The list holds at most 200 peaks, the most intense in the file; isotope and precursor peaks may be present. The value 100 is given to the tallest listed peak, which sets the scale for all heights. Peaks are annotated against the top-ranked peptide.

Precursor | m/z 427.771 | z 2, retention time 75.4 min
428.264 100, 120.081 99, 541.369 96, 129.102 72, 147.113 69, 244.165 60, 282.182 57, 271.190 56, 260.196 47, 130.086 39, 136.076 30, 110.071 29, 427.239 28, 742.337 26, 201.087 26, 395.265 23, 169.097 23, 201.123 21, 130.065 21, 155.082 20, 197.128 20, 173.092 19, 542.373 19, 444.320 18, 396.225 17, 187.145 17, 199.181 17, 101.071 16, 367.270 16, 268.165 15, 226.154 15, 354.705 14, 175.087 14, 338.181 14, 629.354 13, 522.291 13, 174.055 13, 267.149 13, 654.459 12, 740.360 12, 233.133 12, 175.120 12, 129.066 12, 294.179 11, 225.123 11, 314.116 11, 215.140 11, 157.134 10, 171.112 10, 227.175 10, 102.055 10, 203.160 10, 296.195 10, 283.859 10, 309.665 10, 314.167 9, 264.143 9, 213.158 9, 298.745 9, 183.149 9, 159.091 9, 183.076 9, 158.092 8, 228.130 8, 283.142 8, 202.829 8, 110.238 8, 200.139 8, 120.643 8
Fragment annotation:
147.113 y1
260.196 y2
444.320 y4
541.369 y5
271.190 y5^2
654.459 y6
201.087 b2
314.167 b3
129.102 y1-H2O
130.086 y1-NH3
183.076 b2-H2O
102.055 a1
173.092 a2
282.182 int. AIP
395.265 int. IPAL
542.373 y5 M+1
Best hit: EAIPALIK (0.95)
Matched intensity: 38%
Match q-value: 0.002
Precursor neutral mass: 853.527 Da
Residues whose order the peaks leave open: E1-A2, A5-L6

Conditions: The protease here was trypsin. Dissociation method: HCD.